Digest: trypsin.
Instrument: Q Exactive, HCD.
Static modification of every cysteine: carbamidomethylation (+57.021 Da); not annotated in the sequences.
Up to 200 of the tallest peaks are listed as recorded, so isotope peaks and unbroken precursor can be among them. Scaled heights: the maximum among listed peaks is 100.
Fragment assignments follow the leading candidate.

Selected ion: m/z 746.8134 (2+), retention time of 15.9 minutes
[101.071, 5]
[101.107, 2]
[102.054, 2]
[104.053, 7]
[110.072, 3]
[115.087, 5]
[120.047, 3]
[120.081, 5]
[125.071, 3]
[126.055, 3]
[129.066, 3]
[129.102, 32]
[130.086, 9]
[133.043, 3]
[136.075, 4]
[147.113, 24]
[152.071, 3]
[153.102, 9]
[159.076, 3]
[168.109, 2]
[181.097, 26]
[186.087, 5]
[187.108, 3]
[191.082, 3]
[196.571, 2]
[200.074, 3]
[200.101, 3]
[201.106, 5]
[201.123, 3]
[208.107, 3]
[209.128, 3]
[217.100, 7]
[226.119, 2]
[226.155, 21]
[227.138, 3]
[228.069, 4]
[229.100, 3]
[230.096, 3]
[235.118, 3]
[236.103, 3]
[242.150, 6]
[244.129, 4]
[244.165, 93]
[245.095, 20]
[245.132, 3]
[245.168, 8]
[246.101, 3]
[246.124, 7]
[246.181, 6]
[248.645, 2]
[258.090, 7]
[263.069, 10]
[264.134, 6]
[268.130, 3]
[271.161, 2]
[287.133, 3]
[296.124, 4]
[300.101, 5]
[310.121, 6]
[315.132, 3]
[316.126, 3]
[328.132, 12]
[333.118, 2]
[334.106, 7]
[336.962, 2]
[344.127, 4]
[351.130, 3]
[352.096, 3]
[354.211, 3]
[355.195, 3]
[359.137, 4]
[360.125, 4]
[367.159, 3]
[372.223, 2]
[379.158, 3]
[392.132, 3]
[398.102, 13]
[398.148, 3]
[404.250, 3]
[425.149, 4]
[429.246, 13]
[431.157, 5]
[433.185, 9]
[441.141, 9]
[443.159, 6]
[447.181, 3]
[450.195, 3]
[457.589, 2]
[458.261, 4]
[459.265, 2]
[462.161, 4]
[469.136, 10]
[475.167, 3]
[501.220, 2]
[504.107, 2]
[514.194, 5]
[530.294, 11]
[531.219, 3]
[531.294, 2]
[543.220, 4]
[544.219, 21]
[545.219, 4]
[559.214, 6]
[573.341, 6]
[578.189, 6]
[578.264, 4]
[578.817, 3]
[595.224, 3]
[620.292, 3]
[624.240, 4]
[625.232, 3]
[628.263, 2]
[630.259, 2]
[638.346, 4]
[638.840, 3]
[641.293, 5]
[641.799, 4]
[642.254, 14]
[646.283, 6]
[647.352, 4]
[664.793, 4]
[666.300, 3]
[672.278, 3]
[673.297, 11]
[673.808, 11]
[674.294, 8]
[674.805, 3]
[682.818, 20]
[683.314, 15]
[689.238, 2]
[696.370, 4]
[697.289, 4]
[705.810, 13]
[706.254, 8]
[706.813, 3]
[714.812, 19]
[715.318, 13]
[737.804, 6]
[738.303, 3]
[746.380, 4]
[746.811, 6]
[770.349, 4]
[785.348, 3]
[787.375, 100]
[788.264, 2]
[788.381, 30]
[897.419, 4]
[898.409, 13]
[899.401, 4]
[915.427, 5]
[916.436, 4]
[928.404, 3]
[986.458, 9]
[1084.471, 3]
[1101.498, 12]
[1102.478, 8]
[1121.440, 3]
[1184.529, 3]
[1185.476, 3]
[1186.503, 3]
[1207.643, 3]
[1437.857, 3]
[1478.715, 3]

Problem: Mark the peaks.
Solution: 147.113 (y1 +K), 244.165 (y2 +P), 372.223 (y3 +Q), 429.246 (y4 +G), 530.294 (y5 +T), 787.375 (y7 +PC), 915.427 (y8 +Q), 1101.498 (y10 +DA), 673.297 (y12^2 +PM[Oxidation]), 245.095 (b2 +M[Oxidation]P), 392.132 (b3 +M[Oxidation]), 578.189 (b5 +DA), 706.254 (b6 +Q), 129.102 (y1-H2O), 130.086 (y1-NH3), 226.155 (y2-H2O), 227.138 (y2-NH3), 354.211 (y3-H2O), 355.195 (y3-NH3), 770.349 (y7-NH3), 897.419 (y8-H2O), 898.409 (y8-NH3), 1084.471 (y10-NH3), 1184.529 (y11-CH4SO), 641.293 (y12-CH4SO^2), 181.097 (b2-CH4SO), 328.132 (b3-CH4SO), 443.159 (b4-CH4SO), 514.194 (b5-CH4SO), 642.254 (b6-CH4SO), 120.047 (a1), 217.100 (a2), 714.812 (prec-CH4SO^2), 737.804 (prec-H2O^2), 746.811 (prec^2), 159.076 (internal TG), 186.087 (internal GQ), 200.101 (internal AQ), 226.119 (internal QP), 230.096 (internal PC-CO), 258.090 (internal PC), 263.069 (internal M[Oxidation]D), 287.133 (internal TGQ), 315.132 (internal DAQ), 334.106 (internal M[Oxidation]DA), 359.137 (internal PCT), 431.157 (internal PM[Oxidation]DA), 544.219 (internal PCTGQ), 559.214 (internal PM[Oxidation]DAQ), 101.071 (immonium Q), 101.107 (immonium K), 104.053 (immonium M), 133.043 (immonium C(cam)), 245.168 (y2 isotope), 246.101 (b2 isotope), 531.294 (y5 isotope), 545.219 (internal PCTGQ isotope), 641.799 (y12-CH4SO^2 isotope), 715.318 (prec-CH4SO^2 isotope), 738.303 (prec-H2O^2 isotope), 788.381 (y7 isotope), 916.436 (y8 isotope)

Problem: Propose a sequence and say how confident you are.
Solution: M[Oxidation]PM[Oxidation]DAQPCTGQPK
Certainty: very strong